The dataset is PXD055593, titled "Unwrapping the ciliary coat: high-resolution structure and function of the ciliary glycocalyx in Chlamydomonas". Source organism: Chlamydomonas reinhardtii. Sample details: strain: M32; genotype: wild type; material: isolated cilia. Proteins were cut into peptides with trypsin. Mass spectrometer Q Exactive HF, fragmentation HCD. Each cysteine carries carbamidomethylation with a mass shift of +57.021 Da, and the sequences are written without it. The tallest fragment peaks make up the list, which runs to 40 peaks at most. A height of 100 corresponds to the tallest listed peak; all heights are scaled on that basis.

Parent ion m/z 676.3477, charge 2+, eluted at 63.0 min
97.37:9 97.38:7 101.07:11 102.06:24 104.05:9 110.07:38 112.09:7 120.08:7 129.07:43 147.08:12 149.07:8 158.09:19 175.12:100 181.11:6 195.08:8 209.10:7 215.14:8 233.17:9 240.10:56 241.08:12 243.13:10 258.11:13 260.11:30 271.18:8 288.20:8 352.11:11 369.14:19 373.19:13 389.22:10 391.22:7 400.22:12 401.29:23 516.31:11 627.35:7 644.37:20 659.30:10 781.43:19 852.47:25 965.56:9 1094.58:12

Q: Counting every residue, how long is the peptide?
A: Residues: 11.

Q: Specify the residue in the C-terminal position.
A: Residue: arginine (R).

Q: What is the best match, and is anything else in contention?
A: EQELAHQDIIR
Match confidence: good, 90%

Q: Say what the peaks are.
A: 175.12 = y1 +R, 288.20 = y2 +I, 401.29 = y3 +I, 516.31 = y4 +D, 644.37 = y5 +Q, 781.43 = y6 +H, 391.22 = y6^2, 852.47 = y7 +A, 965.56 = y8 +L, 258.11 = b2 +EQ, 158.09 = y1-NH3, 271.18 = y2-NH3, 627.35 = y5-NH3, 240.10 = b2-H2O, 241.08 = b2-NH3, 369.14 = b3-H2O, 102.06 = a1, 181.11 = int(AH-CO), 209.10 = int(AH), 215.14 = int(EL-CO), 243.13 = int(EL), 101.07 = Q immonium, 110.07 = H immonium, 112.09 = R-NH3 immonium

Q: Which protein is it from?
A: Dynein regulatory complex subunit 4 (DRC4, Q7XJ96), residues 150 to 160.

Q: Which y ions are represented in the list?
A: y1, y2, y3, y4, y5, y6, y7 and y8.

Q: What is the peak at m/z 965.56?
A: It is y8 at m/z 965.56: the last 8 residues (LAHQDIIR), charge 1+.

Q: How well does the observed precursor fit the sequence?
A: That is an error of -6.2 ppm, since the calculated m/z is 676.3519.